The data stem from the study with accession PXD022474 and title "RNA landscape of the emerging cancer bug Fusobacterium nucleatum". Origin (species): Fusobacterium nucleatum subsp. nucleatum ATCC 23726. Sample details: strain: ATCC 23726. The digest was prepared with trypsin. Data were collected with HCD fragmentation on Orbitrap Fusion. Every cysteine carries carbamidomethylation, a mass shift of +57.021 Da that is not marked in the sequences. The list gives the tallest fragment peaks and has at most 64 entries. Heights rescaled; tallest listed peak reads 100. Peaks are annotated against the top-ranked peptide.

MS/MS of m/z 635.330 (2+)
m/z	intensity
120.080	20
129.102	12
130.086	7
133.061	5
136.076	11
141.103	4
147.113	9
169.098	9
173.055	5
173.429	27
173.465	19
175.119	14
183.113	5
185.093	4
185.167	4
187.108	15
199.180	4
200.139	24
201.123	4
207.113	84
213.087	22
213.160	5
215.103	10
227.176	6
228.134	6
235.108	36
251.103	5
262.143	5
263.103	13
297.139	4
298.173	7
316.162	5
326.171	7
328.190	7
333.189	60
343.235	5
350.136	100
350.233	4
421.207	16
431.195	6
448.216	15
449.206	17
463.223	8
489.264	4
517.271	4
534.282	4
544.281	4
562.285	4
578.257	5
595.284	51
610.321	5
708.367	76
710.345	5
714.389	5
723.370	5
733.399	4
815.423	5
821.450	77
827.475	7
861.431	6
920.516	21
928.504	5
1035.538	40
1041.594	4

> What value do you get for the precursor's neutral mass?
Taking the proton mass 1.00728 off the m/z and then multiplying by 2 gives 1268.645 Da.

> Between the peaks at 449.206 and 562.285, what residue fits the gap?
With a residue mass of 113.084, leucine or isoleucine (L/I) matches the gap of 113.079.

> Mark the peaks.
175.119: y1
333.189: y3
448.216: y4
595.284: y5
708.367: y6
821.450: y7
920.516: y8
1035.538: y9
235.108: b2
350.136: b3
449.206: b4
562.285: b5
316.162: y3-NH3
578.257: y5-NH3
431.195: b4-H2O
544.281: b5-H2O
207.113: a2
421.207: a4
185.167: internal-VL-CO
187.108: internal-DV-CO
199.180: internal-LL-CO
213.160: internal-VL
215.103: internal-DV
227.176: internal-LL
263.103: internal-FD
120.080: imm. F

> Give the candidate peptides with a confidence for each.
- SFDVLLFDTGR 99%